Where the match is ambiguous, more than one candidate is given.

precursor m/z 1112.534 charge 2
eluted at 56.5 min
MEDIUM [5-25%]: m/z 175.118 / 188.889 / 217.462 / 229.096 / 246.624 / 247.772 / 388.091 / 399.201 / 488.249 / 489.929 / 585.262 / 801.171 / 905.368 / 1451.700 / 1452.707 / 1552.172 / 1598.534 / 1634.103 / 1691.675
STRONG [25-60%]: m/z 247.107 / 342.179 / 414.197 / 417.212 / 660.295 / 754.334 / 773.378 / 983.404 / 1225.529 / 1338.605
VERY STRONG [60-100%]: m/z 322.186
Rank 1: [Acetyl]-FGIGADGLILLENDSETDFR (90%)
Mods: acetylation on the N-terminus
Molecular formula: C98H150N24O35
Calculated monoisotopic mass: 2223.0695 Da
Explained intensity: 72%
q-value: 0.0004
Source protein: Diaminopimelate epimerase (dapF, A5FP09)
Organism: Flavobacterium johnsoniae
Measured neutral mass: 2223.053 Da
Labelled peaks: 175.12 is y1, 322.19 is y2, 754.33 is y6, 983.40 is y8, 1225.53 is y10, 1338.61 is y11, 1451.70 is y12, 247.11 is b2, 417.21 is b4, 488.25 is b5, 660.30 is b7, 773.38 is b8, 229.10 is b2-H2O, 342.18 is b3-H2O, 399.20 is b4-H2O, 585.26 is b6-H2O, 1452.71 is y12 M+1

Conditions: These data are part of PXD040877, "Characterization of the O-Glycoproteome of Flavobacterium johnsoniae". Sample organism: Flavobacterium johnsoniae UW101. Recorded for this sample: strain: UW101; material: soluble fraction; extract: SDS-PAGE gel bands, trypsin digest. Proteolytic enzyme: trypsin. The data come from Orbitrap Fusion Lumos.